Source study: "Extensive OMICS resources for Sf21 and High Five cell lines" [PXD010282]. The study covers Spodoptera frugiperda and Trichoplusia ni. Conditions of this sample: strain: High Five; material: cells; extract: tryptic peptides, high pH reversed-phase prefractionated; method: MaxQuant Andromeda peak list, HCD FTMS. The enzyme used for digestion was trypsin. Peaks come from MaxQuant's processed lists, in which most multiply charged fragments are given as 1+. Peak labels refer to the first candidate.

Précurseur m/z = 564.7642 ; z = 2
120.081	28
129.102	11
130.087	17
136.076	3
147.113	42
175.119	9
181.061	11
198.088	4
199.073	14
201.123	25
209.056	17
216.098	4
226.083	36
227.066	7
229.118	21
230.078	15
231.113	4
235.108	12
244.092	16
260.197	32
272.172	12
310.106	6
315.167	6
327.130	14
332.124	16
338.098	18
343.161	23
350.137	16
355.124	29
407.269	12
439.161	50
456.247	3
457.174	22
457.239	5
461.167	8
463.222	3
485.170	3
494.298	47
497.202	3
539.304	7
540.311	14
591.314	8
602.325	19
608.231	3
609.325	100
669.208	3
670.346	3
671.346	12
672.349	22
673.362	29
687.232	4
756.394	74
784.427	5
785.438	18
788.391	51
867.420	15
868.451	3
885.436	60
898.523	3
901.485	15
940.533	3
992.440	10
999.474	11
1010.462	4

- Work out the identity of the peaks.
  147.11: y1 | 260.20: y2 | 407.27: y3 | 494.30: y4 | 609.33: y5 | 756.39: y6 | 885.44: y7 | 999.47: y8 | 244.09: b2 | 129.10: y1-H2O | 130.09: y1-NH3 | 591.31: y5-H2O | 867.42: y7-H2O | 226.08: b2-H2O | 227.07: b2-NH3 | 355.12: b3-H2O | 216.10: a2 | 235.11: internal SF | 332.12: internal FDS-H2O | 350.14: internal FDS | 463.22: internal DSFI | 497.20: internal FDSF | 120.08: imm F

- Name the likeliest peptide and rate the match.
  ENEFDSFIK - 99%

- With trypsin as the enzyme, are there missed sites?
  Zero.

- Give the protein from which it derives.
  Nardilysin isoform X1 (LOC118274568, A0A9R0EWH1, Spodoptera frugiperda), residues 223 to 231 (shared; other genes: 2).